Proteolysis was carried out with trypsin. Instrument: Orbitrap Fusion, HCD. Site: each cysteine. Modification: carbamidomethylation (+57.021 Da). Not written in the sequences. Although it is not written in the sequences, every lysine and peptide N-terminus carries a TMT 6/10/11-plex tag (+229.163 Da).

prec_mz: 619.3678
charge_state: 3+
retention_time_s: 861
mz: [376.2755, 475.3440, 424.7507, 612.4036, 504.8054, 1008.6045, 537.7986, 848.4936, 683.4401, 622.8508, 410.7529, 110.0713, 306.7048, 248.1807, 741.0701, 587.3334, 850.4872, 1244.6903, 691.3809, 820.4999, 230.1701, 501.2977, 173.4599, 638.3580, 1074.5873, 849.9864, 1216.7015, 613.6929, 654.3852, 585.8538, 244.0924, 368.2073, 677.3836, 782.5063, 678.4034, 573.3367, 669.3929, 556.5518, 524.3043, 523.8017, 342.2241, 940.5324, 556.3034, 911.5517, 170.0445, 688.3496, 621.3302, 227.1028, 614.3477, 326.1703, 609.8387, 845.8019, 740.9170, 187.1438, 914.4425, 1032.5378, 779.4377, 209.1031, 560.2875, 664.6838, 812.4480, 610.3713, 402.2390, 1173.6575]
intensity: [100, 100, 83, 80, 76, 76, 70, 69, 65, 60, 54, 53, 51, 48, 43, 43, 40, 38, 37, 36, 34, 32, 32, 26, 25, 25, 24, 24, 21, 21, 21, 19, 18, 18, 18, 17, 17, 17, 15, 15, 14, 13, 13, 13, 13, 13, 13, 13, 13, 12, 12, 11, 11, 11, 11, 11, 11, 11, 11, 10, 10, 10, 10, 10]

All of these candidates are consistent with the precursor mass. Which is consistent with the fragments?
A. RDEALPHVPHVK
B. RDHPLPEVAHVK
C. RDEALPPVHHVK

B, RDHPLPEVAHVK. The matched b and y ions number 10 for A, 24 for B and 10 for C.

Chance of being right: 0.99
Peaks accounted for: {"H immonium": 110.0713, "AH internal": 209.1031, "PE internal": 227.1028, "intact tag": 230.1701, "y(3)++": 306.7048, "PEV internal": 326.1703, "y(4)++": 342.2241, "b(4)++": 368.2073, "y(1)+": 376.2755, "b(5)++": 424.7507, "y(2)+": 475.3440, "b(2)+": 501.2977, "y(7)++": 504.8054, "b(7)++": 537.7986, "b(8)++": 587.3334, "y(3)+": 612.4036, "p-NH3+++": 613.6929, "b(3)-NH3+": 621.3302, "b(9)++": 622.8508, "b(3)+": 638.3580, "y(10)-H2O++": 669.3929, "y(10)++": 678.4034, "y(4)+": 683.4401, "b(10)++": 691.3809, "b(11)++": 740.9170, "y(5)+": 782.5063, "a(5)+": 820.4999, "b(5)+": 848.4936, "y(6)+": 911.5517, "y(7)+": 1008.6045, "b(7)+": 1074.5873, "b(8)+": 1173.6575, "a(9)+": 1216.7015, "b(9)+": 1244.6903}